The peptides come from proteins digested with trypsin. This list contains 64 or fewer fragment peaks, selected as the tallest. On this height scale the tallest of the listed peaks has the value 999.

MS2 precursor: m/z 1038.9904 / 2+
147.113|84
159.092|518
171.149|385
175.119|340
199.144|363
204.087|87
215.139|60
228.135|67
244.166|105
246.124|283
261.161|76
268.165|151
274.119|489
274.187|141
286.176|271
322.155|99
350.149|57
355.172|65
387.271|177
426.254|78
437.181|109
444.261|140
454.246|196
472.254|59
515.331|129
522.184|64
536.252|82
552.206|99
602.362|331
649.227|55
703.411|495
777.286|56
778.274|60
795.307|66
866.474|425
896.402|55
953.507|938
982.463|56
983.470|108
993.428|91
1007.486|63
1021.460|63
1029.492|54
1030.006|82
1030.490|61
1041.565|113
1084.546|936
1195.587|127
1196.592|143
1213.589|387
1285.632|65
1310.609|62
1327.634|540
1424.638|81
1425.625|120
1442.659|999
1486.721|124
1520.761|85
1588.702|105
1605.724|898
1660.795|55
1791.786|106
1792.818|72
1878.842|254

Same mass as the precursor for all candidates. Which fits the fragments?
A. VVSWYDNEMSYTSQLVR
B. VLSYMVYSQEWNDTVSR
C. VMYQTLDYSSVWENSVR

A fits best. The number of matched b and y ions is 20 for A, 1 for B and 2 for C.

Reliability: confident
Annotated peaks: 159.092 is immonium W; 171.149 is a2; 175.119 is y1; 199.144 is b2; 246.124 is internal SW-CO; 268.165 is b3-H2O; 274.119 is internal SW; 274.187 is y2; 286.176 is b3; 322.155 is internal WY-CO; 350.149 is internal WY; 387.271 is y3; 437.181 is internal SWY; 444.261 is a4; 454.246 is b4-H2O; 472.254 is b4; 515.331 is y4; 522.184 is internal YDNE; 536.252 is internal VSWY; 552.206 is internal SWYD; 602.362 is y5; 703.411 is y6; 866.474 is y7; 896.402 is y14²⁺; 953.507 is y8; 993.428 is b8; 1084.546 is y9; 1195.587 is y10-H2O; 1196.592 is y10-H2O isotope; 1213.589 is y10; 1310.609 is y11-NH3; 1327.634 is y11; 1424.638 is y12-H2O; 1425.625 is y12-NH3; 1442.659 is y12; 1588.702 is y13-NH3; 1605.724 is y13; 1791.786 is y14; 1878.842 is y15